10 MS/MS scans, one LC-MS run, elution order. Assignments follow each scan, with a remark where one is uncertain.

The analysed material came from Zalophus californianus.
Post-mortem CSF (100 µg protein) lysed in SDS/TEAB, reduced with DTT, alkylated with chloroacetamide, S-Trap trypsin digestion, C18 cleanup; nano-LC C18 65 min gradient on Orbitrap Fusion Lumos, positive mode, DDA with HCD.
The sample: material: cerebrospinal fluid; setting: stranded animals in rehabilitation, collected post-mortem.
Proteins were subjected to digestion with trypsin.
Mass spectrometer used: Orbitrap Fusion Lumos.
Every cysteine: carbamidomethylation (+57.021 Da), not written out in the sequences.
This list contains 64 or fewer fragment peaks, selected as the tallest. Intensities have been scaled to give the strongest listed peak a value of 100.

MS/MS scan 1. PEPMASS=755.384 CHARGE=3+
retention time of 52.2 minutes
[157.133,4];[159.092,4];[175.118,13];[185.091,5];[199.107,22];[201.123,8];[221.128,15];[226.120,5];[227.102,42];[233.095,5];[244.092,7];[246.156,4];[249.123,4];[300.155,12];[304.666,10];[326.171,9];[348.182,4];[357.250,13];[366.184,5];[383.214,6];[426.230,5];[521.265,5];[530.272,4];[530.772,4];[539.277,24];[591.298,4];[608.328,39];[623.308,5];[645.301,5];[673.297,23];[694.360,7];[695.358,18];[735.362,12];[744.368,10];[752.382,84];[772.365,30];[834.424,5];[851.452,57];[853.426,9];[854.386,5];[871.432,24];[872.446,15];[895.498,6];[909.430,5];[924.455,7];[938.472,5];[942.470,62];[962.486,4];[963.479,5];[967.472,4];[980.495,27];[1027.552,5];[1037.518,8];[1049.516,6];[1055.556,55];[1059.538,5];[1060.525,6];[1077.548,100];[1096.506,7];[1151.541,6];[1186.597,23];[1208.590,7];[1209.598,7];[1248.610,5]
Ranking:
1. TFTGEHVVALMPEVGSPQHAR via the M+1 peak 99%
Peak annotations: y1 (175.118), internal SP (185.091), internal PE-28 (199.107), a2 (221.128), internal PQ (226.120), internal PE (227.102), y2 (246.156), b2 (249.123), y5^2+ (304.666), internal PEV (326.171), y6^2+ (348.182), y3 (383.214), y8^2+ (426.230), y10-18^2+ (530.272), y10-18^2+ 13C (530.772), y10^2+ (539.277), y5-17 (591.298), y5 (608.328), a6 (645.301), b6 (673.297), y6 (695.358), y7-17 (735.362), a7 (744.368), y7 (752.382), b7 (772.365), y8-17 (834.424), y8 (851.452), b8-18 (853.426), b8 (871.432), b9-18 (924.455), b9 (942.470), y9-18 (962.486), y9 (980.495), b10 (1055.556), y10-18 (1059.538), y10-17 (1060.525), y10 (1077.548), b11 (1186.597), y11 (1208.590), y11 13C (1209.598)

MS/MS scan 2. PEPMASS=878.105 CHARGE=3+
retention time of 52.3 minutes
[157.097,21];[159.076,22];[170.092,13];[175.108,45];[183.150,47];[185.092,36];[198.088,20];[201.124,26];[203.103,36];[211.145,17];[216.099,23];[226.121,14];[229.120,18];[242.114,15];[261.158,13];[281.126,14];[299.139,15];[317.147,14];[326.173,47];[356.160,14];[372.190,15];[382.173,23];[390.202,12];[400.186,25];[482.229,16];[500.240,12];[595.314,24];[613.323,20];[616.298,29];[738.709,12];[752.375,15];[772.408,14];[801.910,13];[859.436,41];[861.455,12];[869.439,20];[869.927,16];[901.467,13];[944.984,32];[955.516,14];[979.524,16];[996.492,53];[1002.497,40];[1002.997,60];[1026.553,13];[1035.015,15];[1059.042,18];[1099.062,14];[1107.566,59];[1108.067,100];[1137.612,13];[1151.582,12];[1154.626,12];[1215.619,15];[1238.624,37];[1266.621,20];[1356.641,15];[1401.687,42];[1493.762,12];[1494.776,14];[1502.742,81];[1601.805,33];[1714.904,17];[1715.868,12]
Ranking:
1. TTGGTPIDSSLVTYELHSRPEQDK via the M+1 peak 99%
Peak annotations: internal TG (159.076), a2 (175.108), internal PI-28 (183.150), b2-18 (185.092), internal TGG-18 (198.088), internal SL (201.124), b2 (203.103), internal PI (211.145), internal TGG (216.099), internal ID (229.120), b3-18 (242.114), b4-18 (299.139), b4 (317.147), internal PID (326.173), y3-18 (372.190), y3 (390.202), b5-18 (400.186), internal PIDSS (500.240), internal PIDSSL (613.323), y5 (616.298), y6 (772.408), y7 (859.436), y15^2+ (901.467), y16^2+ (944.984), y8 (996.492), y17^2+ (1002.497), y17^2+ 13C (1002.997), y18^2+ (1059.042), y19-17^2+ (1099.062), y19^2+ (1107.566), y19^2+ 13C (1108.067), y10 (1238.624), y11 (1401.687), y12 (1502.742), y13 (1601.805), y14 (1714.904)

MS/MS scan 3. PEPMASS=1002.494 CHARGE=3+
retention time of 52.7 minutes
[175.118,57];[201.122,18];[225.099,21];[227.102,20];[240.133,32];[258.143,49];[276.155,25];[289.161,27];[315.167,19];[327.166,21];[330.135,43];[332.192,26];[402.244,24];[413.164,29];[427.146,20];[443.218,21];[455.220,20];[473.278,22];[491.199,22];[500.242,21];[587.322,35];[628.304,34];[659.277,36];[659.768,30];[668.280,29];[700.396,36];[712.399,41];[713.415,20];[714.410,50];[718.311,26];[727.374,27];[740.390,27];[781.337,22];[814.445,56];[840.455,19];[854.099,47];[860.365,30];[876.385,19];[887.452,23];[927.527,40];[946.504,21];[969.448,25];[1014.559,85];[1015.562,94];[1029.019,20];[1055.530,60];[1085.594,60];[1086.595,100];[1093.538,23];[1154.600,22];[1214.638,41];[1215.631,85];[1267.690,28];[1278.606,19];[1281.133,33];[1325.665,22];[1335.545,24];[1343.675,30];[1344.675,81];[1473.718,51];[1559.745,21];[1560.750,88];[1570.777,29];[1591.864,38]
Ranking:
1. HSHEIGSQENSEVSSELVSQIVQSHEK via the M+1 peak 90%
Peak annotations: b2 (225.099), y2-18 (258.143), y2 (276.155), internal VSQ (315.167), b4 (491.199), y4 (500.242), y5 (628.304), b12-18^2+ (659.277), b12-17^2+ (659.768), b12^2+ (668.280), y6 (727.374), y7 (840.455), b16-18^2+ (860.365), b8 (876.385), y9 (1055.530), y10 (1154.600), y11 (1267.690), b12 (1335.545), y14 (1570.777)

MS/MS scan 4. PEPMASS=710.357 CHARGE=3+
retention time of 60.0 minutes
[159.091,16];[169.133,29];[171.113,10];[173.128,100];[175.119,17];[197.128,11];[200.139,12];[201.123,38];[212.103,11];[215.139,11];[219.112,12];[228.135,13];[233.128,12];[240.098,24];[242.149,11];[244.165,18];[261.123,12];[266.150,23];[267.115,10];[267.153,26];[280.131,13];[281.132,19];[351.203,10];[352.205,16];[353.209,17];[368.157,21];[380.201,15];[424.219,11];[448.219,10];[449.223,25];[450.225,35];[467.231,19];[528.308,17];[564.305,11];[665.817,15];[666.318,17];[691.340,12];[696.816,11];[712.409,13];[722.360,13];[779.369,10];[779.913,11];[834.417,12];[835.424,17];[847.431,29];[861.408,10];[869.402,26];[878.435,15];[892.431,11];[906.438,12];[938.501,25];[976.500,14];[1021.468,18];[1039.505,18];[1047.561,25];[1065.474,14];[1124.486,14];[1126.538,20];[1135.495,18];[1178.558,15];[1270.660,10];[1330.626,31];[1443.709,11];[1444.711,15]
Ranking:
1. SIEQQVIGFSGLSDDKNYK via the M+1 peak 80%
Peak annotations: a2 (173.128), b2 (201.123), y3 (424.219), y12^2+ (665.817), y12^2+ 13C (666.318), y13^2+ (722.360), y7 (869.402), y9 (1039.505), y10 (1126.538), y12 (1330.626), y13 (1443.709), y13 13C (1444.711)

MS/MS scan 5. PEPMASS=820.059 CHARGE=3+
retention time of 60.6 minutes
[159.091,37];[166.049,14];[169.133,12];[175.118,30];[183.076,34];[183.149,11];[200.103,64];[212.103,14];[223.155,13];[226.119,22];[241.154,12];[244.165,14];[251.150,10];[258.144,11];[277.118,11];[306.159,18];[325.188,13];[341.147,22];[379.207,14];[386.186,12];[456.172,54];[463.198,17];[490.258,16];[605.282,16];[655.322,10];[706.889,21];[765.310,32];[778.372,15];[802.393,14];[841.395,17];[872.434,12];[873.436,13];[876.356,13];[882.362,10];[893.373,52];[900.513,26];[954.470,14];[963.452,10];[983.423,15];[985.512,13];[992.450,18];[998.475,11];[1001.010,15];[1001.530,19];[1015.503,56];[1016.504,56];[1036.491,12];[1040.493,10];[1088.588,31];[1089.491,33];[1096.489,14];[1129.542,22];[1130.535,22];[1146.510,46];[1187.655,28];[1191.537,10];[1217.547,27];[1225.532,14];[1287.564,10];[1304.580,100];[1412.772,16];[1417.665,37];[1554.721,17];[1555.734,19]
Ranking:
1. AQWFEIQHISAGPVQCNNAMR via the M+1 peak 99%
Peak annotations: Imm-W (159.091), y1 (175.118), b2-17 (183.076), b2 (200.103), internal HI-28 (223.155), internal AGP (226.119), internal HI (251.150), internal FE (277.118), y2 (306.159), internal PVQ (325.188), internal IQH (379.207), b3 (386.186), internal WFE (463.198), y5 (605.282), y6 (765.310), y7 (893.373), y18^2+ (1036.491), b8 (1040.493), y9 (1089.491), y10 (1146.510), y11 (1217.547), y12-17 (1287.564), y12 (1304.580), y13 (1417.665), y14 (1554.721), y14 13C (1555.734)

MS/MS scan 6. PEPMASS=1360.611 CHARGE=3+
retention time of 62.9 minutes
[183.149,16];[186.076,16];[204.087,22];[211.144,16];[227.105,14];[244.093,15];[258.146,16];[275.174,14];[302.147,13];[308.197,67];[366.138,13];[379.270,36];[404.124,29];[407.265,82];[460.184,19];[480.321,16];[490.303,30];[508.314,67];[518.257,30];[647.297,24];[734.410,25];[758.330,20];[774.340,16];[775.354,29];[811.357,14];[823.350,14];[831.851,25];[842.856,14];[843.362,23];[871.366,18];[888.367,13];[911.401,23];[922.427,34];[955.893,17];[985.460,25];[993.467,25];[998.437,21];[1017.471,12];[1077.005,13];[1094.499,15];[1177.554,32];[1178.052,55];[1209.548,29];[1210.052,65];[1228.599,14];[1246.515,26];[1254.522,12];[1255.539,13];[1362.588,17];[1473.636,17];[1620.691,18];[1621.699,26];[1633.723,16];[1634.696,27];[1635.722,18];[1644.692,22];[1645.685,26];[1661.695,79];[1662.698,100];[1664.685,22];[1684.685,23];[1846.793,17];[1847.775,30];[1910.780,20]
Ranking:
1. NECFLSHKDDNPGFPPLVTPEPDAM[Oxidation]CTAFQENEQK via the M+1 peak 65%
2. NECFLSHKDDNPGFPPLVTPEP[Oxidation]DAMCTAFQENEQK via the M+1 peak 20%
3. NECFLSHKDDN[Deamidated]PGFPPLVTPEPDAM[Oxidation]CTAFQENEQK 5%
Peak annotations (top candidate): b2 (244.093), y2-17 (258.146), y2 (275.174), internal PGF (302.147), internal PPL (308.197), b3 (404.124), internal PPLV (407.265), internal PPLVT (508.314), y4 (518.257), y5 (647.297), y6-17 (758.330), y6 (775.354), y14^2+ (842.856), y14^2+ 13C (843.362), b15-17^2+ (871.366), b7 (888.367), y7 (922.427), y16^2+ (955.893), y8 (993.467), b8-18 (998.437), y9 (1094.499), y21-64^2+ (1177.554), y21-64^2+ 13C (1178.052), y21^2+ (1209.548), y21^2+ 13C (1210.052), b10 (1246.515), y10 (1254.522), y14-64 (1620.691), y14-64 13C (1621.699), b14-17 (1644.692), b14-17 13C (1645.685), b14 (1661.695), b14 13C (1662.698), y14 (1684.685), y16-64 (1846.793), y16 (1910.780)

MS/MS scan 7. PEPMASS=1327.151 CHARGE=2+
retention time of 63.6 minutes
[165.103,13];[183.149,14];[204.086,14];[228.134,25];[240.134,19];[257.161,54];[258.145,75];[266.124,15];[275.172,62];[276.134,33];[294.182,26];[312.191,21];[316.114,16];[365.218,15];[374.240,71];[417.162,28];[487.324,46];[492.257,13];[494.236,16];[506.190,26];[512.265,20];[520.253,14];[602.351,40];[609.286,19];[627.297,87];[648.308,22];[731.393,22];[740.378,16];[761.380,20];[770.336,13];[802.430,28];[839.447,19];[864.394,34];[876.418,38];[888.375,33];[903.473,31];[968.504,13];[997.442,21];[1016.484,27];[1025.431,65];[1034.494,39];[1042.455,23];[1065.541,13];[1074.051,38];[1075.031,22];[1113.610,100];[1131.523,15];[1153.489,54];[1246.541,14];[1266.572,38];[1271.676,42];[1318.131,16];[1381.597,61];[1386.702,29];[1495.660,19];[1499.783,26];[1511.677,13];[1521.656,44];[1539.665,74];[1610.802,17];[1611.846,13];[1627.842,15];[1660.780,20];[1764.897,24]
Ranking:
1. FQDDPDGLHQLDGTPLTAEDIVQK via the M+1 peak 99%
Peak annotations: internal VQ (228.134), y2-18 (257.161), y2-17 (258.145), internal HQ (266.124), y2 (275.172), b2 (276.134), internal TPL-18 (294.182), internal TPL (312.191), internal AED (316.114), y3 (374.240), internal TAED (417.162), y4 (487.324), internal HQLD (494.236), b4 (506.190), internal PDGLH (520.253), y5 (602.351), internal PLTAED (627.297), internal PDGLHQ (648.308), y6 (731.393), b14^2+ (770.336), y7 (802.430), b8 (888.375), y8 (903.473), a9 (997.442), b9 (1025.431), y20-17^2+ (1065.541), y20^2+ (1074.051), y10 (1113.610), b21-17^2+ (1131.523), b10 (1153.489), b11 (1266.572), y12 (1271.676), precursor-17^2+ (1318.131), b12 (1381.597), y13 (1386.702), y14 (1499.783), a14 (1511.677), b14-18 (1521.656), b14 (1539.665), y15-17 (1610.802), y15 (1627.842), y16 (1764.897)

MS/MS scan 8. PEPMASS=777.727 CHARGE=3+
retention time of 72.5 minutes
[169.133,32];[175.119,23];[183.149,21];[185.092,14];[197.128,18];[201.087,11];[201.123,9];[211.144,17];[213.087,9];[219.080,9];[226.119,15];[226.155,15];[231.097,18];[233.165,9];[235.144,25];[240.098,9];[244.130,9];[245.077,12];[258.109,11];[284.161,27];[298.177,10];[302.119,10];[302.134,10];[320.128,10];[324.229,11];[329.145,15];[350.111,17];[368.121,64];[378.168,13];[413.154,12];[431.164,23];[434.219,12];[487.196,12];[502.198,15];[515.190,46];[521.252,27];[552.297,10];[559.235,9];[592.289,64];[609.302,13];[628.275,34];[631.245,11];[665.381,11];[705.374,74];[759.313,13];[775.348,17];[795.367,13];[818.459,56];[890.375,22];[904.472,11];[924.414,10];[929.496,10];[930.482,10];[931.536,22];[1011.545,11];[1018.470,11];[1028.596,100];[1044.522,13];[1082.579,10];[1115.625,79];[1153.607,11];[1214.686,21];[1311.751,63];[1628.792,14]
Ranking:
1. YVDVPKPGMDLADTYIMFVR via the M+1 peak 90%
Peak annotations: y1 (175.119), a2 (235.144), b3 (378.168), y4 (552.297), y5 (665.381), y7 (929.496), y8 (1044.522), y14 (1628.792)

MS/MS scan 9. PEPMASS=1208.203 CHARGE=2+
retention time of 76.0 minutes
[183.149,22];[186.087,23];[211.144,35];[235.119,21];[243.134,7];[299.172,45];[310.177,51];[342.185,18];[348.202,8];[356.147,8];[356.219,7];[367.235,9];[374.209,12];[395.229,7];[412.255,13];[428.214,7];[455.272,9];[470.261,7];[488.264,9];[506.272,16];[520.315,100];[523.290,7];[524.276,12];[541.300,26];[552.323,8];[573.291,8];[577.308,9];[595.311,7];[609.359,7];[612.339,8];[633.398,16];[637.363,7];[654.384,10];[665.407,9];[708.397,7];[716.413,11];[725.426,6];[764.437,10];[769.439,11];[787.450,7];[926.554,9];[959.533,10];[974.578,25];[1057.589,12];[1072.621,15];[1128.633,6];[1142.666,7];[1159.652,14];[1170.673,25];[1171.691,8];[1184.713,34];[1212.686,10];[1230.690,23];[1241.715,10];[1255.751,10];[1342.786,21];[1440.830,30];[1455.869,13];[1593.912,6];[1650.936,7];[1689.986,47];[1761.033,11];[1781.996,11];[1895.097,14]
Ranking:
1. ANLLEIAPHLSAPLPIMLPIYK via the M+1 peak 99%
Peak annotations: internal PL-28 (183.149), b2 (186.087), internal PL (211.144), internal PH (235.119), internal LE (243.134), b3 (299.172), y2 (310.177), internal PIM (342.185), internal PHL (348.202), internal LLE (356.219), internal PIY (374.209), b4-17 (395.229), b4 (412.255), internal LPIM (455.272), internal NLLE (470.261), internal PHLSA (506.272), y4 (520.315), b5-18 (523.290), b5-17 (524.276), b5 (541.300), internal PLPIM (552.323), y5 (633.398), b6-17 (637.363), b6 (654.384), internal PLPIML (665.407), b7-17 (708.397), b7 (725.426), y6 (764.437), b15^2+ (769.439), b9 (959.533), y8 (974.578), b10 (1072.621), b11 (1159.652), y10 (1184.713), b12-18 (1212.686), b12 (1230.690), y11 (1255.751), y12 (1342.786), b14 (1440.830), y13 (1455.869), y15 (1689.986), y16 (1761.033), b17 (1781.996), b18 (1895.097)

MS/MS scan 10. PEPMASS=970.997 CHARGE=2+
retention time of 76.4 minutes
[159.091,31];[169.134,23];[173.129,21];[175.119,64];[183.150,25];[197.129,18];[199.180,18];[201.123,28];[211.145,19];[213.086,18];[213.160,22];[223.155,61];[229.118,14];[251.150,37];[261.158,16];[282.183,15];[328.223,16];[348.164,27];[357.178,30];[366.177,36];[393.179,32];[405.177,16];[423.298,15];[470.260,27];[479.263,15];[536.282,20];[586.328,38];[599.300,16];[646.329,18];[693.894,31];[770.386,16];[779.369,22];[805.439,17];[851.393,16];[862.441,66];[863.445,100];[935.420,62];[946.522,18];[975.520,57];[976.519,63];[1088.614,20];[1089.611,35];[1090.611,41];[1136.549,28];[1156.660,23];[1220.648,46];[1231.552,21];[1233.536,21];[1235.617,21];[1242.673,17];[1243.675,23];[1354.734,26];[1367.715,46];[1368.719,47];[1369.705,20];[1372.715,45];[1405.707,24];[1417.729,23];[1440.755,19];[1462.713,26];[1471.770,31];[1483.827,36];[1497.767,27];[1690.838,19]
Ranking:
1. HIDLGPSMLGDVLSIMDK 90%
Peak annotations: a2 (223.155), b2 (251.150), b3-18 (348.164), b3 (366.177), y3 (393.179), b4 (479.263), b5 (536.282), y12-17^2+ (646.329), y7 (805.439), b8 (851.393), b11 (1136.549), b12 (1235.617), y13 (1405.707), b14-18 (1417.729), y14 (1462.713), y16 (1690.838)